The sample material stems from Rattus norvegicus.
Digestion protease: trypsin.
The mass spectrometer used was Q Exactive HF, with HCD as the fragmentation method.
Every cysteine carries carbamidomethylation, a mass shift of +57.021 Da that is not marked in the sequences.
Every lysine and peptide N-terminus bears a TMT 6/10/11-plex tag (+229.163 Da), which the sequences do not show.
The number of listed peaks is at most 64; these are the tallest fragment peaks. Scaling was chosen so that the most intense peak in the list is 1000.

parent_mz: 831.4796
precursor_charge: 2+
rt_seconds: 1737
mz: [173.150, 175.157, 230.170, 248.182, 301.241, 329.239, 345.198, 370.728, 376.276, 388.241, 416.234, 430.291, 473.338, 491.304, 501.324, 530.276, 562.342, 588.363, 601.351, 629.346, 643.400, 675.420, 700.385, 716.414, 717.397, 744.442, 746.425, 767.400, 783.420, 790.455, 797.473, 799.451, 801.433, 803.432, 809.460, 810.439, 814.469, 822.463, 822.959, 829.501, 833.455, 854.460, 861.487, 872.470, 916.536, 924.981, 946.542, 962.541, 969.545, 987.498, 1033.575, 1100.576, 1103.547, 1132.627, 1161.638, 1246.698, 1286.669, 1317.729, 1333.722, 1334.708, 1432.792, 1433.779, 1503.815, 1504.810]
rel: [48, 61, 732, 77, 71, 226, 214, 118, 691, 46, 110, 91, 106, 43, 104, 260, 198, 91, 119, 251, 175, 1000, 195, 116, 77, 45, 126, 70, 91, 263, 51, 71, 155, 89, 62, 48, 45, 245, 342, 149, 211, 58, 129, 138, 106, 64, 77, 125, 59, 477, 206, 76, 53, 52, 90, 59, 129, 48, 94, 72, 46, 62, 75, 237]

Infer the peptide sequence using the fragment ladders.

From precursor m/z 831.4796 and charge 2+, the neutral mass comes to 1660.945 Da.

y series, C-terminal residue first, counted from water plus a proton (19.018):
y1 376.276: +357.258 = K(+229.16)
y2 491.304: +115.028 = D
y ion 746.425: +255.121 = a gap, left open
y ion 833.455: +87.030 = S
y ion 946.542: +113.087 = L/I
y ion 1161.638: +215.096 = a gap, perhaps N + T, or Q + S
y ion 1333.722: +172.084 = a gap, perhaps A + T
Final y -> MH+: 328.23 = V with the terminal +229.16

Here is the b series, read from the N-terminus and starting from a proton (1.007):
b1 329.239: +328.232 = V with the terminal +229.16
b2 430.291: +101.052 = T
b3 501.324: +71.033 = A
b4 588.363: +87.039 = S
b5 716.414: +128.051 = Q
b6 829.501: +113.087 = L/I
b7 916.536: +87.035 = S
b ion 1286.669: +370.133 = a gap, left open
Remainder from the last b ion to MH+ minus water: 357.27 = K(+229.16)

Reading, N- to C-terminus: VTASQLS[gap 255.121]DK (unresolved stretches are given as masses). Leu and Ile weigh the same, so both are written L.

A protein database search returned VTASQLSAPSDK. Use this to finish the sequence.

- APS: calculated 255.122, observed 255.121
Total: 1660.940 Da calculated, 1660.945 Da from the precursor.

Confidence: very strong
Interpreted peaks: cleaved tag 230.170, a1 301.241, b1 329.239, y1 376.276, b2 430.291, y2 491.304, b3 501.324, b4 588.363, b5 716.414, y5 746.425, parent-H2O++ 822.463, parent-NH3++ 822.959, b6 829.501, y6 833.455, b7 916.536, y7 946.542, b8-H2O 969.545, y9 1161.638, b11 1286.669, y11 1333.722